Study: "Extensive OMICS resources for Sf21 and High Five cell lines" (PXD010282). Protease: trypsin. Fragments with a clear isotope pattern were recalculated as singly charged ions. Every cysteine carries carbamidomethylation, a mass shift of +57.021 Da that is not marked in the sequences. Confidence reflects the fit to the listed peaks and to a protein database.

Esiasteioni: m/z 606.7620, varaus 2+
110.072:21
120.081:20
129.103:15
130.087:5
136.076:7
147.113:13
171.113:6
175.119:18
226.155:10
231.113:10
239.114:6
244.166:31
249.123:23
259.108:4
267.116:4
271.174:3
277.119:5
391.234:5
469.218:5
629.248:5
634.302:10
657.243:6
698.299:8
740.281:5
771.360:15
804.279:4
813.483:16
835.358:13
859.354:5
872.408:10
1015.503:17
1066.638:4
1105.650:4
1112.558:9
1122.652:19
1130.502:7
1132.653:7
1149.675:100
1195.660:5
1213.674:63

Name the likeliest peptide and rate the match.
EFTHCM(+15.99)FPK
Match probability: 0.99
Other candidates: -

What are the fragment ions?
  110.072 H immonium
  120.081 F immonium
  129.103 y1-H2O
  130.087 y1-NH3
  147.113 y1
  226.155 y2-H2O
  244.166 y2
  249.123 a2
  259.108 b2-H2O
  277.119 b2
  391.234 y3
  634.302 y5-CH4SO
  657.243 b5-H2O
  698.299 y5
  771.360 y6-CH4SO
  804.279 b6-H2O
  835.358 y6
  872.408 y7-CH4SO

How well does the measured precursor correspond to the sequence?
Calculated m/z 606.7625 implies an error of -0.7 ppm.

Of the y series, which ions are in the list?
y1, y2, y3, y5 and y6.

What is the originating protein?
Poly(A)-specific ribonuclease PARN isoform X1 (LOC118264646, A0A9R0E7Q0, Spodoptera frugiperda), residues 295 to 303; it is shared, with other genes numbering 1.

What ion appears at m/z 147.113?
m/z 147.113 is due to y1, that is, the last residue (K), charge 1+.